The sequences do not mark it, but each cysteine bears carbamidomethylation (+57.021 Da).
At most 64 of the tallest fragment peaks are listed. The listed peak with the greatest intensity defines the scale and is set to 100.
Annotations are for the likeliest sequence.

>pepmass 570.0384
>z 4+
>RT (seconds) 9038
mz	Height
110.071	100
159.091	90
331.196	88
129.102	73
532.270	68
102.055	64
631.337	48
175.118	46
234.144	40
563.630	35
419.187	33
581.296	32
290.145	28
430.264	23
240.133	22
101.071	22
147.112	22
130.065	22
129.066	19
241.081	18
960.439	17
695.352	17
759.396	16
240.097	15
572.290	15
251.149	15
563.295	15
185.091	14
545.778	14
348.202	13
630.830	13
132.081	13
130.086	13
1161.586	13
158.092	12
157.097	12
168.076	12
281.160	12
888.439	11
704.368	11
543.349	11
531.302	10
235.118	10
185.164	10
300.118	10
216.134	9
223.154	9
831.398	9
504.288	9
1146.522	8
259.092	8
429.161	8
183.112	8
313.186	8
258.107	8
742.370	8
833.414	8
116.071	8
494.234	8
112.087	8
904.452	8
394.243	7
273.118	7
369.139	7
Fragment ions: 175.118 is y1 +R, 290.145 is y2 +D, 419.187 is y3 +E, 532.270 is y4 +I, 631.337 is y5 +V, 759.396 is y6 +Q, 888.439 is y7 +E, 545.778 is b10++, 1161.586 is b11 +A, 581.296 is b11++, 630.830 is b12++ +V, 695.352 is b13++ +E, 158.092 is y1-NH3, 273.118 is y2-NH3, 742.370 is y6-NH3, 240.133 is b2-H2O, 572.290 is b11-H2O++, 102.055 is a1, 129.066 is internal-AG, 223.154 is internal-IH-CO, 240.097 is internal-EQ-H2O, 241.081 is internal-EE-H2O, 251.149 is internal-IH, 258.107 is internal-EQ, 259.092 is internal-EE, 348.202 is internal-PIH, 101.071 is Imm-Q, 110.071 is Imm-H, 112.087 is Imm-R-NH3
Match: EKPIHLAGDEAVEEQVIEDR (98%)
Elemental formula: C97H157N27O36 | Calculated monoisotopic mass: 2276.1285 Da | Precursor error: -1.7 ppm | Explained intensity: 51% | Backbone bonds with an ion: 10 of 19 | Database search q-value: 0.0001 | Source protein: Bm5950, isoform a (Bm5950, A0A0J9XPZ5) | Protein positions: 117-136

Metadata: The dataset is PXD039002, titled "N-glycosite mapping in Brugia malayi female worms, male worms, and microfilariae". In terms of species, the sample is from Brugia malayi. Digestion enzyme: trypsin. Data acquired on Q Exactive.